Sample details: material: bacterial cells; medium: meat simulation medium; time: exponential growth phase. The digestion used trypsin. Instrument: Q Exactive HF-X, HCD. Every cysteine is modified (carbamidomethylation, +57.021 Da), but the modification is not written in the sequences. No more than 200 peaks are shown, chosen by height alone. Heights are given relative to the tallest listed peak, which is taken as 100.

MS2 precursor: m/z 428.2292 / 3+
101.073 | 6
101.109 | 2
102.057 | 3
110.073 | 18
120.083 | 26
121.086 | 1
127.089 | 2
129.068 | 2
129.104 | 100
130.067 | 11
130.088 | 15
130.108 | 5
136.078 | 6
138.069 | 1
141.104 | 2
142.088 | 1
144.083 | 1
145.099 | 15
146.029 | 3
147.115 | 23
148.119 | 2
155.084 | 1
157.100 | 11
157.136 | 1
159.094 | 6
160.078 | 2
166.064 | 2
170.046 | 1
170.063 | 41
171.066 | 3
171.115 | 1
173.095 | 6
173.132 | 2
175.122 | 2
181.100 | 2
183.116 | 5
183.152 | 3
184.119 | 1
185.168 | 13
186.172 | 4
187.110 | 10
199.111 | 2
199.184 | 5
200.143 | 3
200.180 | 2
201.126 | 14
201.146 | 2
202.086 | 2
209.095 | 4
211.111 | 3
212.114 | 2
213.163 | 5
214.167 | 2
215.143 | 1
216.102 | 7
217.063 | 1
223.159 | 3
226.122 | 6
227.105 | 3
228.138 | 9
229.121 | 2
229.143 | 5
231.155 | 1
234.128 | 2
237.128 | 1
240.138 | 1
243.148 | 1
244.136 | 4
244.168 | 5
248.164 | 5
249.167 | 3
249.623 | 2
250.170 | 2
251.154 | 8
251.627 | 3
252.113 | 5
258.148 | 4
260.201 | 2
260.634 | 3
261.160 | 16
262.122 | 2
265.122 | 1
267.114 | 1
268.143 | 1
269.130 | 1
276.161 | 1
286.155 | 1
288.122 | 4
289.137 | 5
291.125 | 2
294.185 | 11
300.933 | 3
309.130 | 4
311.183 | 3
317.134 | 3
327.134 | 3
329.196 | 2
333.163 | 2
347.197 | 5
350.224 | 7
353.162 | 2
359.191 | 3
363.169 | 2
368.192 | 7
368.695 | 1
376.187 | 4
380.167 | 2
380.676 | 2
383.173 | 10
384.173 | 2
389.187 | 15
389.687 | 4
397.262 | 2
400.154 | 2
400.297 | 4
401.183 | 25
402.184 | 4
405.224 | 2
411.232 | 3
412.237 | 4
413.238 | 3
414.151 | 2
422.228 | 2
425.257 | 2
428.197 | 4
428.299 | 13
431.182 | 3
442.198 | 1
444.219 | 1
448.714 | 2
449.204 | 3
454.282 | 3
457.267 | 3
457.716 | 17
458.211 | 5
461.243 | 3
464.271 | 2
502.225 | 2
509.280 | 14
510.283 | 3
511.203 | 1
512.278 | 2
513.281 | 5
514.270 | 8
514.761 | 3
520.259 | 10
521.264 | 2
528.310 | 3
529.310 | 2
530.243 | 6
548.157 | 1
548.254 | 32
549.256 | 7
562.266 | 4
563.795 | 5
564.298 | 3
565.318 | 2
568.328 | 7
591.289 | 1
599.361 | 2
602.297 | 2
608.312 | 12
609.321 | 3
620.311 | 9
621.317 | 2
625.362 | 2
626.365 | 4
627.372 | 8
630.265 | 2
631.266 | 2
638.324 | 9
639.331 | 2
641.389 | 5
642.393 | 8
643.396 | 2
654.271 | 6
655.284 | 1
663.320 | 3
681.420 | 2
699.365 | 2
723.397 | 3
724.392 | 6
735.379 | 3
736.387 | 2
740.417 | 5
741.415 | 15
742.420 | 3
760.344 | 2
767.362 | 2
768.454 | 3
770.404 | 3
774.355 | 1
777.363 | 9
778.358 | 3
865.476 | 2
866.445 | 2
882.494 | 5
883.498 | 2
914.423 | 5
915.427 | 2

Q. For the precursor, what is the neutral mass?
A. 1281.666 Da, i.e. (m/z − 1.00728) × 3.

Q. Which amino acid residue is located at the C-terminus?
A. Lysine, written K.

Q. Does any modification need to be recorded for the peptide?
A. Negative.

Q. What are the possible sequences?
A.
1. GVVLHNTWDNK	confident

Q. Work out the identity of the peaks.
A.
ion	m/z
immonium K	101.109
immonium H	110.073
a2+	129.104
y1-NH3+	130.088
a2+ 13C	130.108
y1+	147.115
y1+ 13C	148.119
b2+	157.100
immonium W	159.094
y2-H2O+	243.148
y2-NH3+	244.136
y2+	261.160
VLH internal	350.224
HNT internal	353.162
y3+	376.187
y6-NH3++	380.676
NTW-H2O internal	384.173
y6++	389.187
y6++ 13C	389.687
NTW internal	402.184
precursor-H2O+++	422.228
y7-H2O++	448.714
y7-NH3++	449.204
y7++	457.716
VLHN internal	464.271
y4+	562.266
y9++	563.795
y9++ 13C	564.298
y5+	663.320
y6-NH3+	760.344
y6+	777.363
y7+	914.423
y7+ 13C	915.427

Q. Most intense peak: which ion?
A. You are looking at a2+ at m/z 129.104, which corresponds to the first 2 residues (GV), charge 1+, minus CO.

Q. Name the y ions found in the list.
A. y1, y2, y3, y4, y5, y6, y7 and y9.

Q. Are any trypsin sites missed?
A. Missed cleavages: none.

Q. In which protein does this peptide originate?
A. N-acetylmuramoyl-L-alanine amidase (CNY62_01425, A0A1D2L711, Brochothrix thermosphacta), residues 22 to 32.